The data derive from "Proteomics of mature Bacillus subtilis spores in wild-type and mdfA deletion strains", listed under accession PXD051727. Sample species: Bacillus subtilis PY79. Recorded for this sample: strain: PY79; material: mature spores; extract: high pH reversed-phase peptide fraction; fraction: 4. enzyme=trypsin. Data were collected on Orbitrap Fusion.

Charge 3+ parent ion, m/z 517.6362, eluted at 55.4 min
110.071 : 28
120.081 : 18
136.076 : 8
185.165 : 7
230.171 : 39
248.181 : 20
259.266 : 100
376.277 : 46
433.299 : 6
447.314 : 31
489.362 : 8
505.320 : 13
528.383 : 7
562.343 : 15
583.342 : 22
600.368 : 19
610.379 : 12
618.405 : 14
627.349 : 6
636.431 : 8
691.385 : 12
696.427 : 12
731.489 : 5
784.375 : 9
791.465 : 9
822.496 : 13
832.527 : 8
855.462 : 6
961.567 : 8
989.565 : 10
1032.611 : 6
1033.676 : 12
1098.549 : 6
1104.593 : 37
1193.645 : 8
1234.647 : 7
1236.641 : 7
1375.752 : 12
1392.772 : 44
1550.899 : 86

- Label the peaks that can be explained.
  376.277 (y1+); 447.314 (y2+); 562.343 (y3+); 691.385 (y4+); 600.368 (b3+); 989.565 (b6+); 1104.593 (b7+); 583.342 (b3-NH3+); 696.427 (b4-NH3+); 961.567 (a6+); 1550.899 (precursor+); 120.081 (F immonium); 230.171 (tag ion)

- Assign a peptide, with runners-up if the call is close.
  (+229.16)-VRDLFEN(+0.98)AK(+229.16)
Est. probability: 0.99
Other candidates: none found

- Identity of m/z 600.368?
  Peak at m/z 600.368, assigned b3+: the first 3 residues (VRD), charge 1+.

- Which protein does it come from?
  ATP-dependent zinc metalloprotease FtsH (ftsH, P37476), residues 242 to 250.

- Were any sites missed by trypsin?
  1, on the C-terminal side of R2.

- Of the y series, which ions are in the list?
  y1, y2, y3 and y4.